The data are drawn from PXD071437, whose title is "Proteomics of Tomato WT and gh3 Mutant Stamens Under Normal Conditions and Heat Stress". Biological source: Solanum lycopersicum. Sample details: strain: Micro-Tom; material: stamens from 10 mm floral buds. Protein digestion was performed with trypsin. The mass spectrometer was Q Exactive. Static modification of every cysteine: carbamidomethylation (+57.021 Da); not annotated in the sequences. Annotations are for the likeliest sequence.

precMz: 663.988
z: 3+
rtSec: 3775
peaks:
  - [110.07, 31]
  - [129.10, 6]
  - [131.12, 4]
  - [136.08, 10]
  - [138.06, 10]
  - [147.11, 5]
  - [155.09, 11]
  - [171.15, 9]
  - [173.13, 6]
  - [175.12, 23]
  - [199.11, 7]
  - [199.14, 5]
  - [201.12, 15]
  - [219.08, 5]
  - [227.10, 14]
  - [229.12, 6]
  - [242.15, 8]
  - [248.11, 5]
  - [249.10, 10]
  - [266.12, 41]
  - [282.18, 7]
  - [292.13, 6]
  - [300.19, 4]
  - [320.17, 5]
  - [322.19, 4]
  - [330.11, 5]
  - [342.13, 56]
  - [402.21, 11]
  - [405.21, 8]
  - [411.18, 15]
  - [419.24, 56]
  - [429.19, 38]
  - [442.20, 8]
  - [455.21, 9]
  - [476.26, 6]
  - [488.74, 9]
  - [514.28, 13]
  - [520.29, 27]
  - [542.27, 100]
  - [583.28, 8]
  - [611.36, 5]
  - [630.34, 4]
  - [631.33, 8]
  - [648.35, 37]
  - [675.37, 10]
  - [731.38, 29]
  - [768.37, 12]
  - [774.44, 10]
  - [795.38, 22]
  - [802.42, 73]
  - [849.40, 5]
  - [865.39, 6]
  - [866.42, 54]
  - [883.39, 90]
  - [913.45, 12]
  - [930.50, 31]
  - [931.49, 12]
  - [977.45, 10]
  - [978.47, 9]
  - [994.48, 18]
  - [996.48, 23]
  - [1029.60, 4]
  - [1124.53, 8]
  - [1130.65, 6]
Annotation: [(175.12, "y1"), (322.19, "y2"), (419.24, "y3"), (520.29, "y4"), (648.35, "y5"), (795.38, "y6"), (866.42, "y7"), (994.48, "y8"), (266.12, "b2"), (429.19, "b3"), (542.27, "b4"), (320.17, "b5++"), (768.37, "b6"), (883.39, "b7"), (442.20, "b7++"), (996.48, "b8"), (1124.53, "b9"), (402.21, "y3-NH3"), (630.34, "y5-H2O"), (631.33, "y5-NH3"), (731.38, "y6-CH4SO"), (802.42, "y7-CH4SO"), (977.45, "y8-NH3"), (488.74, "y8-H2O++"), (248.11, "b2-H2O"), (249.10, "b2-NH3"), (411.18, "b3-H2O"), (865.39, "b7-H2O"), (978.47, "b8-H2O"), (514.28, "a4"), (199.11, "int TP"), (201.12, "int DL-CO"), (219.08, "int AM(ox)"), (227.10, "int PE"), (229.12, "int DL"), (242.15, "int LQ"), (292.13, "int QY"), (342.13, "int PED"), (405.21, "int QYL"), (455.21, "int LPED"), (583.28, "int PEDLQ"), (110.07, "H immonium"), (136.08, "Y immonium")]
Rank 1: HQYLPEDLQAM(ox)QTPFR (prob. 99%)
PTMs: oxidation on M11
Theoretical neutral mass: 1988.9414 Da
Bond coverage: 14 of 15
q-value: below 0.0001
Source protein: Cytochrome b-c1 complex subunit 7 (LOC101262441, A0A3Q7IKC4)
Organism: Solanum lycopersicum
Further peaks fit a co-eluting peptide: VVTVGVVGGSDLVK/2 at m/z 664.89, with y1 147.11, b2 199.14, b3 300.19, y8 774.44, y11 1029.60, y12 1130.65